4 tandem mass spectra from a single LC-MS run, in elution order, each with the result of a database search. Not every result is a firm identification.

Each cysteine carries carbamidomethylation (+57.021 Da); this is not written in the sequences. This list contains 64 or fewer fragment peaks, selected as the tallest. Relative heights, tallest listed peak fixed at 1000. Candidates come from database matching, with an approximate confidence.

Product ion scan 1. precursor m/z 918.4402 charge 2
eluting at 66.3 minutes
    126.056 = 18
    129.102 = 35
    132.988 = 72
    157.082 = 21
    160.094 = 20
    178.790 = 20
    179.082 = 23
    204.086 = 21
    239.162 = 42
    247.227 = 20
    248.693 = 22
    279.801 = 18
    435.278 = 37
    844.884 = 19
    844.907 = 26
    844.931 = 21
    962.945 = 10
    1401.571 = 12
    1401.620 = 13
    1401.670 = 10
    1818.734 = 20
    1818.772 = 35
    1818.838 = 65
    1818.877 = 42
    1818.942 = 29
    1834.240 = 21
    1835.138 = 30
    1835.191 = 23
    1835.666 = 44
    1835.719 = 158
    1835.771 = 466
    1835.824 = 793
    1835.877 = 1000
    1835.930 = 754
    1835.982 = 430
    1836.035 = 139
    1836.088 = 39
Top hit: KKERNTDQATM[Oxidation]PDNTA
Confidence: tentative, 50%
Alternatives: none of these (tentative, 50%)
Peaks accounted for: no assignments

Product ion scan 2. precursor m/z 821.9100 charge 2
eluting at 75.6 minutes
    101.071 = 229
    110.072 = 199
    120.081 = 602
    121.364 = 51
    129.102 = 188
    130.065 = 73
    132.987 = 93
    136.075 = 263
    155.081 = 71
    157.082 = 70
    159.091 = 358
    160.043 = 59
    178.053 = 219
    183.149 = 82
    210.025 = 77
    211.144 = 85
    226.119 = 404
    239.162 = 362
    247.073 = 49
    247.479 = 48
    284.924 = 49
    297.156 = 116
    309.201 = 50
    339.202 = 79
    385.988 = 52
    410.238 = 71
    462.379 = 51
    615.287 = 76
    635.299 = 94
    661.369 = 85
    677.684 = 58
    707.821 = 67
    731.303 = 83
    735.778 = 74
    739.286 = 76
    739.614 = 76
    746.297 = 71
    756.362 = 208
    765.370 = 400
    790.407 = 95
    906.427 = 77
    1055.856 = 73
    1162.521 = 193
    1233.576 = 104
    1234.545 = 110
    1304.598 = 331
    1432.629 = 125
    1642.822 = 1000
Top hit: LPQAAEQDEMRLEL
Confidence: confident, 99%
Alternatives: -
Cleavages seen: 9 of 13
Protein: Somatostatin (Sst, P60041)
Peaks accounted for: 661.369 -> y5, 790.407 -> y6 +E, 1162.521 -> y9 +EQD, 1233.576 -> y10 +A, 1304.598 -> y11 +A, 765.370 -> y13 2+ +PQ, 211.144 -> b2 +LP, 339.202 -> b3 +Q, 410.238 -> b4 +A, 635.299 -> b11 2+, 756.362 -> b13 2+ +LE, 183.149 -> a2, 297.156 -> internal PQA, 101.071 -> imm Q

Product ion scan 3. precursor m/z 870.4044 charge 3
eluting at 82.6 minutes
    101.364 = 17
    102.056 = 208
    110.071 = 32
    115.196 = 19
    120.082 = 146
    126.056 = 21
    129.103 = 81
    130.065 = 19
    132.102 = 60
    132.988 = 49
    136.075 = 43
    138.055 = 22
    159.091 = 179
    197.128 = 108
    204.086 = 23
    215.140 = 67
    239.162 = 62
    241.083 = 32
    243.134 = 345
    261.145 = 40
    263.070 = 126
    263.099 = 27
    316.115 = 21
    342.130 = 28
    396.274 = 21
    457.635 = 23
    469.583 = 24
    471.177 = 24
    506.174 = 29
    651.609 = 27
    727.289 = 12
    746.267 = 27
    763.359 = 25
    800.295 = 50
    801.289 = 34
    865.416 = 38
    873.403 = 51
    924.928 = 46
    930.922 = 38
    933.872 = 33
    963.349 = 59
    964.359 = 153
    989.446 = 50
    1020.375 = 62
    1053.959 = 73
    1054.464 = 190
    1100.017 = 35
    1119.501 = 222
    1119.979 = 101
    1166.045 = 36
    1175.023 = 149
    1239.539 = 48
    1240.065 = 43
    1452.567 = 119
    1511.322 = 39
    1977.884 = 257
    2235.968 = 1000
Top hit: LEGWLHPEDRGQAEETEEELEI
Confidence: fairly confident, 90%
Alternatives: -
Cleavages seen: 7 of 21
Protein: Appetite-regulating hormone (Ghrl, Q9EQX0)
Peaks accounted for: 132.102 -> y1 +I, 261.145 -> y2 +E, 243.134 -> b2 +LE, 924.928 -> b16 2+, 1977.884 -> b17 +E, 989.446 -> b17 2+, 1053.959 -> b18 2+ +E, 2235.968 -> b19 +E, 1175.023 -> b20 2+ +L, 1239.539 -> b21 2+ +E, 1240.065 -> y21-NH3 2+, 865.416 -> b15-H2O 2+, 1166.045 -> b20-H2O 2+, 215.140 -> a2, 342.130 -> internal PED, 102.056 -> imm E, 110.071 -> imm H, 159.091 -> imm W

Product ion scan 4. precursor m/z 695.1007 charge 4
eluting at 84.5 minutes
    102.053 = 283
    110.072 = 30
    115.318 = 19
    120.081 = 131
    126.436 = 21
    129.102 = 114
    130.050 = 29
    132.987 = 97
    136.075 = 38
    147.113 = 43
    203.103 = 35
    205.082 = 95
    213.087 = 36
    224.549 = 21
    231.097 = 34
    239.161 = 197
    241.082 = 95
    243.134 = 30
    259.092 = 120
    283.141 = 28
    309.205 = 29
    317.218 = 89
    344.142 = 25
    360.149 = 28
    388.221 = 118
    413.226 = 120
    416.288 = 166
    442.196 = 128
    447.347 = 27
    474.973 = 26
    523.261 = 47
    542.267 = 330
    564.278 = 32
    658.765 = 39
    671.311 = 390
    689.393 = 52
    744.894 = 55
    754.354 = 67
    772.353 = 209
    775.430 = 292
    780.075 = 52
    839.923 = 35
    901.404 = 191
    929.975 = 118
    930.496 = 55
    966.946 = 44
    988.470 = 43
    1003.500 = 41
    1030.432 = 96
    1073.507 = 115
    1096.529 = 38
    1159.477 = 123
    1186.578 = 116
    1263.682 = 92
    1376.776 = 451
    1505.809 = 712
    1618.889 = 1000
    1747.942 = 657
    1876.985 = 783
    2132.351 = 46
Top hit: RGQAEETEEELEIRFNAPFDVGIK
Confidence: confident, 99%
Alternatives: -
Cleavages seen: 14 of 23
Protein: Appetite-regulating hormone (Ghrl, Q9EQX0)
Peaks accounted for: 147.113 -> y1 +K, 317.218 -> y3 +GI, 416.288 -> y4 +V, 775.430 -> y7 +PFD, 388.221 -> y7 2+, 1263.682 -> y11, 1376.776 -> y12 +I, 1505.809 -> y13 +E, 1618.889 -> y14 +L, 1747.942 -> y15 +E, 1876.985 -> y16 +E, 1003.500 -> y17 2+ +E, 413.226 -> b4, 542.267 -> b5 +E, 671.311 -> b6 +E, 772.353 -> b7 +T, 901.404 -> b8 +E, 1030.432 -> b9 +E, 1159.477 -> b10 +E, 129.102 -> y1-H2O, 744.894 -> y13-NH3 2+, 929.975 -> y16-H2O 2+, 930.496 -> y16-NH3 2+, 754.354 -> b7-H2O, 442.196 -> b8-H2O 2+, 203.103 -> internal ET-CO, 213.087 -> internal ET-H2O, 231.097 -> internal ET, 241.082 -> internal EE-H2O, 243.134 -> internal EL, 259.092 -> internal EE, 283.141 -> internal NAP, 120.081 -> imm F

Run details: The sample comes from Mus musculus. Undigested sample; no protease applied. MS/MS acquired on Q Exactive.